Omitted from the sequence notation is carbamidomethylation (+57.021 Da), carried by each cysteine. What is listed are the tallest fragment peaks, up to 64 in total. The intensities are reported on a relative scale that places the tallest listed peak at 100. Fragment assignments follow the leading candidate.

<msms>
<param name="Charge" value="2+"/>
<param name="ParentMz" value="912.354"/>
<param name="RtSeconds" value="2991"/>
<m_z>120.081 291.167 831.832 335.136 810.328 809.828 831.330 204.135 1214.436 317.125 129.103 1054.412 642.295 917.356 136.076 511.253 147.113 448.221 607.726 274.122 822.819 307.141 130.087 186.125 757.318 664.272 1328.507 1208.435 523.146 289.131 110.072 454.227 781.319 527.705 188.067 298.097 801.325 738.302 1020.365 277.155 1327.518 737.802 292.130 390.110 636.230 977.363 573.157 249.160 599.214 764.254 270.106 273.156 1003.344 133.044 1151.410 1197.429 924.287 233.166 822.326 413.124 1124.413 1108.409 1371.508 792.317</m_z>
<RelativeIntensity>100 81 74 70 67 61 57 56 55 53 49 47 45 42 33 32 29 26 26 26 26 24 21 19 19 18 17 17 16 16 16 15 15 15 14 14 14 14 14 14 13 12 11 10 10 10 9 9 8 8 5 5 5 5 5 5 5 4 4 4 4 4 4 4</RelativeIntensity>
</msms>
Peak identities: y1+ +K (147.113) | y2+ +G (204.135) | b2+ +HC (298.097) | b9+ (1214.436) | b9++ (607.726) | y1-H2O+ (129.103) | y1-NH3+ (130.087) | y2-H2O+ (186.125) | a2+ (270.106) | immonium H (110.072) | immonium C(cam) (133.044) | immonium Y (136.076)
Match: HCEDYVCSYNYEGK (prob. 90%)
Theoretical neutral mass: 1822.6927 Da
Protein: Desmocollin-1 (DSC1, Q08554)
Residues: 842-855
Neutral mass: 1822.693 Da

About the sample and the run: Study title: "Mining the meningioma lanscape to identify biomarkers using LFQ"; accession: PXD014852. The biological material was derived from Homo sapiens. The sample: material: brain tumor tissue; clinical group: meningioma. Digested with trypsin. Spectra were recorded on Q Exactive using HCD fragmentation.